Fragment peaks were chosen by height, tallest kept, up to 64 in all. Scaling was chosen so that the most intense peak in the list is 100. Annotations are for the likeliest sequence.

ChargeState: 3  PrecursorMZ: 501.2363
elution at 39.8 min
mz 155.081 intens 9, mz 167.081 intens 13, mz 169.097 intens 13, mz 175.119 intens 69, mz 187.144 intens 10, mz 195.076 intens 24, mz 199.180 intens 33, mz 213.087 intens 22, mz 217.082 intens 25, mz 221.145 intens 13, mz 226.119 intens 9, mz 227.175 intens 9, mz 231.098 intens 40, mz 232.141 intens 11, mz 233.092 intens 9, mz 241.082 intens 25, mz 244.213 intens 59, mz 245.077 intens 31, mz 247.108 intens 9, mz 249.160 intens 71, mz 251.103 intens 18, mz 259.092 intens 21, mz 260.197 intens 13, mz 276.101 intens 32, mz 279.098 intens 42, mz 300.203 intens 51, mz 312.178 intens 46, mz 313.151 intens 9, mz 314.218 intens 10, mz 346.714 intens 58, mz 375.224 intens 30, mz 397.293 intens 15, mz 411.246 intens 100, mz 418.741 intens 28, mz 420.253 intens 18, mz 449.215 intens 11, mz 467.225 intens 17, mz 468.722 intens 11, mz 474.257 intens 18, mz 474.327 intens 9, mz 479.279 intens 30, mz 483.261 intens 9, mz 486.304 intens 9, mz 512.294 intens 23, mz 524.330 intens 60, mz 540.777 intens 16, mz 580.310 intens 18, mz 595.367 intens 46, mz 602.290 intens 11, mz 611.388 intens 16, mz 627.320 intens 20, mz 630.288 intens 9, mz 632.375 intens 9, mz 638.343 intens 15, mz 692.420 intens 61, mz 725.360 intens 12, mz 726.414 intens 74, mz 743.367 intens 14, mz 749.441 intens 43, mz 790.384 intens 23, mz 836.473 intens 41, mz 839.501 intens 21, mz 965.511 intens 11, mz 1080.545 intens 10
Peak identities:
  155.08 internal GP
  169.10 internal PA
  175.12 y1
  217.08 internal ES
  226.12 internal GPA
  231.10 a2
  241.08 b2-H2O
  245.08 internal DE
  251.10 internal YD-CO
  259.09 b2
  279.10 internal YD
  312.18 y2
  313.15 internal SGPA
  346.71 y6++
  375.22 y7++
  411.25 y3
  418.74 y8++
  474.26 y9-H2O++
  483.26 y9++
  524.33 y4
  540.78 y10++
  595.37 y5
  692.42 y6
  749.44 y7
  836.47 y8
  965.51 y9
  1080.55 y10
Suggested sequence: EEYDESGPAIVHR, probability 99%
Monoisotopic mass: 1500.6845 Da
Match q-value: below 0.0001
Measured neutral mass: 1500.687 Da
Residues whose order the peaks leave open: none

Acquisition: The sample under study is from Entamoeba histolytica HM-1:IMSS. Sample conditions: strain: HM-1:IMSS; material: trophozoites; genotype: empty vector (pEhEx-HA mock); treatment: DSP crosslinking; medium: BIS medium; extract: anti-HA co-immunoprecipitation eluate. The digesting enzyme was trypsin. Instrument for these spectra: Orbitrap Fusion Lumos.